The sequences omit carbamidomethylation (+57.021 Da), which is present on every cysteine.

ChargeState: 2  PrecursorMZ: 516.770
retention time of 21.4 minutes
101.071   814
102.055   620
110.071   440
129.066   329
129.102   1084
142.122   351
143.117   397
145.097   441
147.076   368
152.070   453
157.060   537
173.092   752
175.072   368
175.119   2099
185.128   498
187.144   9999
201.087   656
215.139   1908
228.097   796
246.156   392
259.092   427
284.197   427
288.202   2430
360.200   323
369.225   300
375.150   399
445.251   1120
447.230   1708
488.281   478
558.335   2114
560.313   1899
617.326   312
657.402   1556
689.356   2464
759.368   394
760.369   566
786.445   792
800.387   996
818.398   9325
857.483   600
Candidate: TIEELSNAR
Chance of being right: 0.99
Modified residues: none
Intensity explained: 62%
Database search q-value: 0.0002
Protein: Thyroid receptor-interacting protein 11 (TRIP11, Q15643)
Neutral mass: 1031.525 Da
What each peak is:
102.06	immonium E
175.12	y1
187.14	a2
215.14	b2
246.16	y2
259.09	int. EE
360.20	y3
447.23	y4
560.31	y5
689.36	y6
800.39	y7-18
818.40	y7

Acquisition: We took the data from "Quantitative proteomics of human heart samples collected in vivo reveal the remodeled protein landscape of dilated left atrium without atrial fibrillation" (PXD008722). Species sampled: Homo sapiens. Experimental condition: material: right atrium biopsy; clinical group: mitral valve regurgitation; fraction: 4. The proteins had been digested by trypsin. The peptide ions were fragmented by HCD; the mass spectrometer was Q Exactive.